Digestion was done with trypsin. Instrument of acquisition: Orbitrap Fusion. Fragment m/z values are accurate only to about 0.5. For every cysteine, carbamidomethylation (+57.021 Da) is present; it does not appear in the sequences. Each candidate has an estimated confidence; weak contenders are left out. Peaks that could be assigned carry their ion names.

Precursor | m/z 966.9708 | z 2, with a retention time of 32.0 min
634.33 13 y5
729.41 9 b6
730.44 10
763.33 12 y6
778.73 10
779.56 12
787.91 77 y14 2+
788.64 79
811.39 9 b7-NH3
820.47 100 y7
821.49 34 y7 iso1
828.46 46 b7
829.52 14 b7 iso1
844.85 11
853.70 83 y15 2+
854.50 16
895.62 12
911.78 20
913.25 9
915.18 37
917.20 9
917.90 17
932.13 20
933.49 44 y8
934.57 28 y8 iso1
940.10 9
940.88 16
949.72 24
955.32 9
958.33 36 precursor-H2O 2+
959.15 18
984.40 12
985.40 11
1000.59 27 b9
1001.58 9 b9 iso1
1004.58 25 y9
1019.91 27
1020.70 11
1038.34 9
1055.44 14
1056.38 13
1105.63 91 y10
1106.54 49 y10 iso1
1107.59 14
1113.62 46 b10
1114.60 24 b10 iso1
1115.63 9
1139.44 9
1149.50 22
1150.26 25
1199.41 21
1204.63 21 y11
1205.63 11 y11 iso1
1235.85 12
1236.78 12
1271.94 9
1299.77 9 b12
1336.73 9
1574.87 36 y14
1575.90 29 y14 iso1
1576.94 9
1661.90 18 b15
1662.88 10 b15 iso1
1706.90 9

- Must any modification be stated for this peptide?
  Yes, list oxidation on M13.

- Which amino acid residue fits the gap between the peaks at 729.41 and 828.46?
  The gap comes to 99.05. The residue that fits is valine (V), residue mass 99.07.

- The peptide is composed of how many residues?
  The peptide has 17 residues.

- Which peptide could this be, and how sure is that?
  VQMPCLVTALGEM[+15.9949]NTPR (prob. 99%)

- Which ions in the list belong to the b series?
  b6, b7, b9, b10, b12 and b15.

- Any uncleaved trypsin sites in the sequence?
  No, none.